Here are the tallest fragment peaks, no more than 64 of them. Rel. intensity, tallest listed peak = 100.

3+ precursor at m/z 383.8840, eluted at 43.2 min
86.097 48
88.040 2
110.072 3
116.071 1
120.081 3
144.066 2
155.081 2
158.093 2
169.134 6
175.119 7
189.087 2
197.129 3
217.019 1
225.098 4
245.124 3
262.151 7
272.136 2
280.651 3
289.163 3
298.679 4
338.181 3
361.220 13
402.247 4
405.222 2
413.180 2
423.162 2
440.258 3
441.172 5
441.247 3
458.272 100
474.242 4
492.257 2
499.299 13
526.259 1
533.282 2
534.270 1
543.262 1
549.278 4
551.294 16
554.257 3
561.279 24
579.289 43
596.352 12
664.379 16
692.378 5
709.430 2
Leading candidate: RTFSSIPVSR (prob. 99%)
PTMs: none
Calculated mass: 1148.6302 Da
Bonds covered: 7 of 9
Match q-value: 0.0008
Taxon: Homo sapiens
Measured neutral mass: 1148.630 Da
Ion assignments: 175.119: y(1), 262.151: y(2), 361.220: y(3), 458.272: y(4), 405.222: b(3), 492.257: b(4), 579.289: b(5), 692.378: b(6), 158.093: y(1)-NH3, 245.124: y(2)-NH3, 440.258: y(4)-H2O, 441.247: y(4)-NH3, 474.242: b(4)-H2O, 561.279: b(5)-H2O, 338.181: b(6)-NH3(2+), 551.294: a(5), 664.379: a(6), 169.134: internal PV-CO, 197.129: internal PV, 86.097: L/I immonium, 120.081: F immonium
Another precursor seems to contribute: DTSHIPPLNR, 3+, precursor 383.87. Ions: 289.163: y(2), 402.247: y(3), 441.172: b(4), 499.299: y(4), 554.257: b(5), 596.352: y(5)

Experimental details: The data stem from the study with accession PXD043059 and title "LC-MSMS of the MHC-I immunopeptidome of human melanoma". The sample under study is from Homo sapiens. Sample details: extract: MHC class I immunoprecipitated peptides. No protease was used to prepare these peptides. Note that the instrument was orbitrap.